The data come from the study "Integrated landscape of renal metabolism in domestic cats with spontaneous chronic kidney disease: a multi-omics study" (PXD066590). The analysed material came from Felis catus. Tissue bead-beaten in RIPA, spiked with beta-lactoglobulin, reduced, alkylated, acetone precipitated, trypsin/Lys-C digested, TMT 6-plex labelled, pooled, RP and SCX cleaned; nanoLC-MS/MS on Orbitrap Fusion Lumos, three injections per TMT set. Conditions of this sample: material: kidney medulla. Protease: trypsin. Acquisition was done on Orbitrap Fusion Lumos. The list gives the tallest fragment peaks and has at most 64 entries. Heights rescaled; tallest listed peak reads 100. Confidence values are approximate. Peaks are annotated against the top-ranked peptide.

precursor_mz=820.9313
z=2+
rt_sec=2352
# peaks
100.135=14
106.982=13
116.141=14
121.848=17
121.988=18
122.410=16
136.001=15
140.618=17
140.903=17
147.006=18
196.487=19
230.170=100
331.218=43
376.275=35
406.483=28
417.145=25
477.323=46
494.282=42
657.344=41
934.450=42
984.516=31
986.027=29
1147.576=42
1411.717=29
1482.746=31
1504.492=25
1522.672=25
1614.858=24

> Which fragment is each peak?
230.170 = intact tag; 331.218 = b1; 376.275 = y1; 477.323 = y2; 494.282 = b2; 657.344 = b3; 934.450 = b5; 984.516 = y6; 1147.576 = y7

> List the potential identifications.
[+229.1629]-TYYYNTETK[+229.1629] - 99%

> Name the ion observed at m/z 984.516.
The ion observed at m/z 984.516 is y6. It represents the last 6 residues (YNTETK), charge 1+.